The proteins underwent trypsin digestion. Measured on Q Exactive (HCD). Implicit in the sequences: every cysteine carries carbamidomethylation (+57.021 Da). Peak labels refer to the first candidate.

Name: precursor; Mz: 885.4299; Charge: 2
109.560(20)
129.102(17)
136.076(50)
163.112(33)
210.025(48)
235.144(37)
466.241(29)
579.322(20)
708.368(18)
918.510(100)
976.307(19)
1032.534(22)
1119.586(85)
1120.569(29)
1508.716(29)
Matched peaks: 466.241 y3 +YQR, 579.322 y4 +I, 708.368 y5 +E, 918.510 y7 +PL, 1032.534 y8 +N, 1119.586 y9 +S, 235.144 a2, 136.076 Y immonium
Best candidate: YVDCLSNPLEIYQR
How sure: strong, 90%
Elemental formula: C78H120N20O25S
Share of listed intensity explained: 65%
Bonds covered: 6 of 13
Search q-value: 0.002
Observed mass: 1768.845 Da
Residues whose order the peaks leave open: Y1-L5, P8-L9, Y12-R14